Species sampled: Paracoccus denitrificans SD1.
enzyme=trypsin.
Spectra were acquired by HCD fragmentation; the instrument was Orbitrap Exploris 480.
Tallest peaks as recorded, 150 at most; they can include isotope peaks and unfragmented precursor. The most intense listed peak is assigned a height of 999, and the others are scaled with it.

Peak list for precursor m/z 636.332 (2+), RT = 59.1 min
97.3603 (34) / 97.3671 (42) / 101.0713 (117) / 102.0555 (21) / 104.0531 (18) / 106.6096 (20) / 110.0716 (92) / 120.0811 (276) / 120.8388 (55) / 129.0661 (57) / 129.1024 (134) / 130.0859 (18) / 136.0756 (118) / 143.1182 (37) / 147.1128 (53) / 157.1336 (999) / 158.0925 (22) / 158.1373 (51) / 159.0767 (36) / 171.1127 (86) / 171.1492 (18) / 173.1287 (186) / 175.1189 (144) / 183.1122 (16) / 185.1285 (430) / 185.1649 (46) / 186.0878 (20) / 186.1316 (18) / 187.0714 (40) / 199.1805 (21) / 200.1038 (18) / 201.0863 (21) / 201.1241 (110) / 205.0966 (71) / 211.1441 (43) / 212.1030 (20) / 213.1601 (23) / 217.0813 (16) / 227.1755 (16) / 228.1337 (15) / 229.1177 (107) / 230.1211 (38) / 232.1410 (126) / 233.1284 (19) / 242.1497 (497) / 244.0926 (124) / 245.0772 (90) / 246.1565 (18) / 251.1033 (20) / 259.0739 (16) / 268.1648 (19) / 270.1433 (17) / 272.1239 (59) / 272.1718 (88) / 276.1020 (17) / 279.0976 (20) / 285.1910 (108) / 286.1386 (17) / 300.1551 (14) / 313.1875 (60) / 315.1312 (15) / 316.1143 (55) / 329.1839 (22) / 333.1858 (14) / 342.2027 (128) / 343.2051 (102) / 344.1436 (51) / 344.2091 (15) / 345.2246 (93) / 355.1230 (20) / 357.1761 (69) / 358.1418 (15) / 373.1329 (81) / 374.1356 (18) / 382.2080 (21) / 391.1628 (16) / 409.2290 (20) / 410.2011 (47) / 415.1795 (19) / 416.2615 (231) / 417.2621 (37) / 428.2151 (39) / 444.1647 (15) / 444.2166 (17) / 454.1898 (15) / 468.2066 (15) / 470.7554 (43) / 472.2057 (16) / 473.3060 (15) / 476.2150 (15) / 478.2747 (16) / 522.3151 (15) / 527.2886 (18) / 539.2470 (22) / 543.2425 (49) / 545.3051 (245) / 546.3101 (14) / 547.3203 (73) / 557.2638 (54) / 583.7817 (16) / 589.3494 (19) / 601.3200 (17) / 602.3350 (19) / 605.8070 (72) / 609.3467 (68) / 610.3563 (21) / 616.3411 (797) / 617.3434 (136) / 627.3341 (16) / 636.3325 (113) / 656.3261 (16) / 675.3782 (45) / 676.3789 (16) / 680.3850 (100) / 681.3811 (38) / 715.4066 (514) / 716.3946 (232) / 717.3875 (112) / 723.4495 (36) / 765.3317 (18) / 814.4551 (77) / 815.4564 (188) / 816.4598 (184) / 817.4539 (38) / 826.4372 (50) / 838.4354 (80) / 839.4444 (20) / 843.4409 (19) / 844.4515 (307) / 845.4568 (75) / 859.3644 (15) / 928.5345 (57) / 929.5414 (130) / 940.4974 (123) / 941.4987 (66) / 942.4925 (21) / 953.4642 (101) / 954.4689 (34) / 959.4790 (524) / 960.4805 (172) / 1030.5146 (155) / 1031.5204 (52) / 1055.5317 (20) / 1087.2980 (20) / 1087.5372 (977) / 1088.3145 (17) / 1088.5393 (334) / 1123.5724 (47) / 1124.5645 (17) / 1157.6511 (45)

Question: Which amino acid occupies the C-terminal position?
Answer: The residue is arginine (R).

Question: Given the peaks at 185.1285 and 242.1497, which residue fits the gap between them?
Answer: The interval measures 57.0212 and matches glycine (G), residue mass 57.0215.

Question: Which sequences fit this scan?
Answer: ALGADEVAEALGR
Match probability: 0.99

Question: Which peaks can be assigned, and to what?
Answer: 175.1189 y1, 232.1410 y2, 345.2246 y3, 416.2615 y4, 545.3051 y5, 616.3411 y6, 715.4066 y7, 844.4515 y8, 959.4790 y9, 1030.5146 y10, 1087.5372 y11, 185.1285 b2, 242.1497 b3, 313.1875 b4, 428.2151 b5, 656.3261 b7, 158.0925 y1-NH3, 527.2886 y5-H2O, 826.4372 y8-H2O, 410.2011 b5-H2O, 539.2470 b6-H2O, 157.1336 a2, 285.1910 a4, 627.3341 precursor-H2O++, 636.3325 precursor++, 101.0713 int(GA-CO), 129.0661 int(GA), 143.1182 int(LG-CO), 159.0767 int(AD-CO), 171.1127 int(LG), 187.0714 int(AD), 201.0863 int(AE), 217.0813 int(DE-CO), 229.1177 int(EV), 244.0926 int(GAD), 245.0772 int(DE), 272.1239 int(AEA), 300.1551 int(EVA), 316.1143 int(ADE), 344.1436 int(DEV), 357.1761 int(LGAD), 373.1329 int(GADE), 415.1795 int(ADEV), 102.0555 imm(E), 158.1373 a2 isotope, 186.1316 b2 isotope, 230.1211 int(EV) isotope, 374.1356 int(GADE) isotope, 417.2621 y4 isotope, 546.3101 y5 isotope, 617.3434 y6 isotope, 845.4568 y8 isotope, 960.4805 y9 isotope, 1031.5204 y10 isotope, 1088.5393 y11 isotope
Looks chimeric with: TVQM[+15.9949]VFQDPYASLHPR (3+, m/z 635.65): 201.1241 b2, 272.1718 y2, 329.1839 b3, 409.2290 y3, 476.2150 b4, 522.3151 y4, 609.3467 y5, 680.3850 y6, 940.4974 y8, 1055.5317 y9